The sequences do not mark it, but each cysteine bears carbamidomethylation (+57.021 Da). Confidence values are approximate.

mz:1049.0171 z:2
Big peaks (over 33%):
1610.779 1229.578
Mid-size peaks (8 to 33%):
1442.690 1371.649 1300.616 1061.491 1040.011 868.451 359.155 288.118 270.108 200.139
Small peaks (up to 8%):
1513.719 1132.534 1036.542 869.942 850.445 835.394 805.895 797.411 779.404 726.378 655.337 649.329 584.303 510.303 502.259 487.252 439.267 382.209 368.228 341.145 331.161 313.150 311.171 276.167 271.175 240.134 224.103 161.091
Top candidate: ESAAKPAAAAPAPEGEFPETR
Confidence: very strong
Modified residues: none
Elemental formula: C91H141N25O32
Precursor error: +1.0 ppm
Matched intensity: 94%
Protein: Dihydrolipoamide acetyltransferase component of pyruvate dehydrogenase complex (BATR1942_05070, A0ABM5LW19)
Position in protein: 196-216
Protein's organism: Bacillus atrophaeus
Precursor neutral mass: 2096.020 Da
Residues whose order the peaks leave open: E1-A3, P13-E14, G15-E16, P18-E19, T20-R21
Peak assignments: AK internal at 200.14, PAA internal at 240.13, b3-H2O at 270.11, AAK internal at 271.18, y2 at 276.17, b3 at 288.12, PAAA internal at 311.17, a4 at 331.16, b4-H2O at 341.15, b4 at 359.16, AAKP internal at 368.23, PAAAA internal at 382.21, b5 at 487.25, y4 at 502.26, b6 at 584.30, y5 at 649.33, b7 at 655.34, b8 at 726.38, b9-H2O at 779.40, b9 at 797.41, y16(2+) at 805.90, y7 at 835.39, b10-H2O at 850.45, b10 at 868.45, y17(2+) at 869.94, b12 at 1036.54, prec-H2O(2+) at 1040.01, y9 at 1061.49, y10 at 1132.53, y11 at 1229.58, y12 at 1300.62, y13 at 1371.65, y14 at 1442.69, y15 at 1513.72, y16 at 1610.78

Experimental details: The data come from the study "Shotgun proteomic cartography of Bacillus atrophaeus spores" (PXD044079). The biological material was derived from Bacillus atrophaeus ATCC 9372. Recorded for this sample: strain: ATCC 9372; material: spores; extract: SDS-PAGE single band, trypsin digest. The peptides come from proteins digested with trypsin. Instrument for these spectra: Q Exactive HF.